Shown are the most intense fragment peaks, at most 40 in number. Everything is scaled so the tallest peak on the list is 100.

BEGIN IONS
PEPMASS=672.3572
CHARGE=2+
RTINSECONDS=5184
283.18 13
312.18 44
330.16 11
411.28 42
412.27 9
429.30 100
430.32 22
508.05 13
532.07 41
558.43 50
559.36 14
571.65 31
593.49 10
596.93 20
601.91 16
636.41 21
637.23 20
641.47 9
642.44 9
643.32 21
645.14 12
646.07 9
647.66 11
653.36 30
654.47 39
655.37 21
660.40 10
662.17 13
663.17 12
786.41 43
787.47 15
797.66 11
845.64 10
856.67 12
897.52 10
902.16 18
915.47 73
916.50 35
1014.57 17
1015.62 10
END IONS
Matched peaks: y7+ (786.41), y8+ (915.47), y9+ (1014.57), y9++ (508.05), b3+ (330.16), b3-H2O+ (312.18), b4-H2O+ or y4-H2O+ (411.28), y4+ or b4+ (429.30), y5+ or y10++ (558.43), y8-H2O+ or b8-H2O+ (897.52), y7+ 13C (787.47), y8+ 13C (916.50), y9+ 13C (1015.62)
Call: [+27.9949]-TVTVEDLEPGKK
Confidence: 0.40

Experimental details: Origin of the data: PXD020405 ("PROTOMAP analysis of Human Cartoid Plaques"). The specimen is from Homo sapiens. Protease for the digest: trypsin. The peptide ions were fragmented by CID. The fragment scans are low resolution (about ±0.5 m/z).